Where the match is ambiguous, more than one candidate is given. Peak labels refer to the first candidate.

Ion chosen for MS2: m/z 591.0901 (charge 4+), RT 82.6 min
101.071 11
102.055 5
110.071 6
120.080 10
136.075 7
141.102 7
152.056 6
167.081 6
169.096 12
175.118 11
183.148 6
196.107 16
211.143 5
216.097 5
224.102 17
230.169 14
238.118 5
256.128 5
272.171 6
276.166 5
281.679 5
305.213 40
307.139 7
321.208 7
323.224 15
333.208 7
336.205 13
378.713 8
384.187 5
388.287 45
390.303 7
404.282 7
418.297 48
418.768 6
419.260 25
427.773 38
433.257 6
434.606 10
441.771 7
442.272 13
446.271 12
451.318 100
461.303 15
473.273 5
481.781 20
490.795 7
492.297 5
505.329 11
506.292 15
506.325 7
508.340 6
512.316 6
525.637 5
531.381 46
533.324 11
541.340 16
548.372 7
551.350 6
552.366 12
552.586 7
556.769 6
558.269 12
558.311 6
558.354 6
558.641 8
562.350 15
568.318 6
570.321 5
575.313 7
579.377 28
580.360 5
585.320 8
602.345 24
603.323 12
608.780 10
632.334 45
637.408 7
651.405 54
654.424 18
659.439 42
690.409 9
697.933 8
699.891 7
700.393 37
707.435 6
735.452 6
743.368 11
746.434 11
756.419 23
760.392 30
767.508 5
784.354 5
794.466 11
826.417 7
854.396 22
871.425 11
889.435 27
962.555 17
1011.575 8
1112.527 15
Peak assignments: {"y1": 451.318, "y2": 579.377, "y3": 707.435, "y4": 794.466, "y5²⁺": 433.257, "y6": 962.555, "y6²⁺": 481.781, "y7²⁺": 697.933, "b1": 418.297, "b2": 533.324, "b5": 854.396, "b7²⁺": 700.393, "y2-NH3": 562.350, "y2-NH3²⁺": 281.679, "y3-NH3": 690.409, "y6-NH3²⁺": 473.273, "b3-H3PO4": 602.345, "b5-H3PO4": 756.419, "b7-H3PO4²⁺": 651.405, "b9-H3PO4²⁺": 735.452, "a1": 390.303, "a2": 505.329, "int PAS-H2O": 238.118, "int PAS": 256.128, "int PASQ": 384.187, "imm(Q)": 101.071, "intact tag": 305.213}
Candidate: (tmtpro)-IDS(ph)PGLK(tmtpro)PASQQK(tmtpro)
Posterior probability: 98%
Lower-ranked matches: nothing close
Modifications: a TMTpro tag on the N-terminus, phosphorylation on S3, a TMTpro tag on K7 and a TMTpro tag on K13; Mass error: +1.1 ppm; Matched intensity: 38%; Bond coverage: 10 of 12

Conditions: Sample conditions: fraction: 1. The protease here was trypsin. Ion dissociation was performed by HCD.